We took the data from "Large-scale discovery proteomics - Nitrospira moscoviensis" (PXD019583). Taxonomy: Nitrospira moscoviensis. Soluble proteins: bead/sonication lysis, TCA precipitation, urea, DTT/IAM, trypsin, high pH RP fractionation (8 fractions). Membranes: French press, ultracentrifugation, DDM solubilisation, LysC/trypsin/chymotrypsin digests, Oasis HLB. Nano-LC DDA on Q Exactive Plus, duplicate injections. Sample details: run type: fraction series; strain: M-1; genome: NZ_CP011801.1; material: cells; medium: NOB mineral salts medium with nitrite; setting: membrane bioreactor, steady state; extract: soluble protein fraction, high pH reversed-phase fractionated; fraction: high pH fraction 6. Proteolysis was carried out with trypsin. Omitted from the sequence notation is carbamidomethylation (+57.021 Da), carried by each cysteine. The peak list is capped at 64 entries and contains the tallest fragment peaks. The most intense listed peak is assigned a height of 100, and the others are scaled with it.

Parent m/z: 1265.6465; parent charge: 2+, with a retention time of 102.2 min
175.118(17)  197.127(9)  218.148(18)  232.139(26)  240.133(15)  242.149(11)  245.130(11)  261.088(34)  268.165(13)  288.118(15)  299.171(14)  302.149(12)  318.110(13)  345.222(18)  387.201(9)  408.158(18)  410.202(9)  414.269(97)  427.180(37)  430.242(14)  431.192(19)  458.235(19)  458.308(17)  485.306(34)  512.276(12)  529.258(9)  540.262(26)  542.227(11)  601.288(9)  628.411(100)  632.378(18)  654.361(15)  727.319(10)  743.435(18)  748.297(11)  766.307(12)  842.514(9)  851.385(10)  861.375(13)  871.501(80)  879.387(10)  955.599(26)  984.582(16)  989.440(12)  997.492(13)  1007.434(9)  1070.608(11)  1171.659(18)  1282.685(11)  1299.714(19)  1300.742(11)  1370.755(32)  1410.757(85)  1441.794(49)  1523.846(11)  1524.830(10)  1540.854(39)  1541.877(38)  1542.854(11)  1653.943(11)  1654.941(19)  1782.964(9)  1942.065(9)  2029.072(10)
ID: MEFATEGLQIPVDDIPAAFAPVAK
Reliability: very strong, 99%
Modifications: none | Chemical formula: C116H180N26O35S | Theoretical neutral mass: 2529.2825 Da | Intensity explained: 46% | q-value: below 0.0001 | Source protein: Formyltetrahydrofolate deformylase (purU, A0A0K2G6V3) | Organism: Nitrospira moscoviensis
Ion assignments:
218.148: y_2
240.133: internal PAA
261.088: b_2
268.165: internal APV
288.118: internal TEG
299.171: internal GLQ
387.201: internal PAAF
408.158: b_3
414.269: y_4
427.180: internal PVDD
458.235: internal PAAFA
485.306: y_5
540.262: internal PVDDI
632.378: y_6
748.297: b_7-18
766.307: b_7
861.375: b_8-18
871.501: y_9
879.387: b_8
984.582: y_10
989.440: b_9-18
1007.434: b_9
1410.757: y_14
1523.846: y_15